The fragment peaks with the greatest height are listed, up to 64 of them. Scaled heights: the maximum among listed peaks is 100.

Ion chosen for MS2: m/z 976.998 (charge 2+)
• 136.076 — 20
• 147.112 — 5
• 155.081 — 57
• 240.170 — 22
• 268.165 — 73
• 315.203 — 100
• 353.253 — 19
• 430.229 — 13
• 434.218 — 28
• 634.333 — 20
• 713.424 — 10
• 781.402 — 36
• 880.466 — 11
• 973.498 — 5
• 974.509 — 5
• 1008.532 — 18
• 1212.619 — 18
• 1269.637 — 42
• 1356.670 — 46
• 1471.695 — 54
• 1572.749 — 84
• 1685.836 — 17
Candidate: GPILTDSGGFQVFSLGAMR 0.99
Organism: Pseudomonas putida
Precursor neutral mass: 1951.981 Da
Residues whose order the peaks leave open: G1-P2, G9-F10, S14-L15, G16-R19
Interpreted peaks: {"y15": 1572.75, "b3": 268.17, "b2": 155.08, "y14": 1471.70, "y13": 1356.67, "y12": 1269.64, "y7": 781.40, "y4": 434.22, "a3": 240.17, "y6": 634.33, "y9": 1008.53, "y11": 1212.62, "y16": 1685.84, "y8": 880.47}

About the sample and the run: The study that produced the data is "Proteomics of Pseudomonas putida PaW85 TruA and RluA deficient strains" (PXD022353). Sample source (organism): Pseudomonas putida KT2440. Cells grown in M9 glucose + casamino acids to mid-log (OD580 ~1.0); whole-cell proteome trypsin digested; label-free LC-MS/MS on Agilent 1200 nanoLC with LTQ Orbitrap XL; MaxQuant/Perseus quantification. Experimental condition: strain: PaW85 (KT2440 isogenic); material: whole cells; genotype: rluA deletion; medium: M9 glucose + casamino acids; time: mid-log phase. Digested with trypsin. Spectra from LTQ Orbitrap XL.